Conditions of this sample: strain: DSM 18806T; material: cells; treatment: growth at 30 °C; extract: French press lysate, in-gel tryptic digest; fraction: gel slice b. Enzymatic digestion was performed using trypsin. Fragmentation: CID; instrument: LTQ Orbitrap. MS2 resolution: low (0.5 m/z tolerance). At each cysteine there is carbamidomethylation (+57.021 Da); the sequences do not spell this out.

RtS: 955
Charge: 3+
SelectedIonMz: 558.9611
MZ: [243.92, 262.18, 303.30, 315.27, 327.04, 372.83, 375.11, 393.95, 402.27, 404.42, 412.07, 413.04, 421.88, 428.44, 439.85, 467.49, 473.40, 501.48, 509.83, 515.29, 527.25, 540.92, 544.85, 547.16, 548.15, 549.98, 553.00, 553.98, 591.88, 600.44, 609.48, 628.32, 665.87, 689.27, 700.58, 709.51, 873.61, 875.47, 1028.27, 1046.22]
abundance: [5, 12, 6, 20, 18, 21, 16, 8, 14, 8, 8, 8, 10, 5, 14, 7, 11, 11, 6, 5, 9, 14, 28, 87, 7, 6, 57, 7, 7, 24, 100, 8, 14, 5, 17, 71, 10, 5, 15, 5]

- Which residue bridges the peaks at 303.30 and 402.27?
  Observed 98.97, residue mass 99.07, matched to valine (V).

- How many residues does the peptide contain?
  14 amino acid residues.

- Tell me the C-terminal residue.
  Arginine, symbol R.

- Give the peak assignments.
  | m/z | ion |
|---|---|
| 303.30 | y2 |
| 315.27 | y5(2+) |
| 327.04 | b3-H2O |
| 372.83 | y6(2+) |
| 402.27 | y3 |
| 428.44 | y7-H2O(2+) |
| 473.40 | y12(3+) |
| 501.48 | y8(2+) |
| 515.29 | y4 |
| 544.85 | y9(2+) |
| 553.00 | p-H2O(3+) |
| 600.44 | y10-H2O(2+) |
| 609.48 | y10(2+) |
| 628.32 | b11-H2O(2+) |
| 665.87 | y11(2+) |
| 700.58 | y12-H2O(2+) |
| 709.51 | y12(2+) |
| 873.61 | y7 |

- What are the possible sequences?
  EQSIESKEDNLVKR
Estimated probability: 0.99
Other contenders: -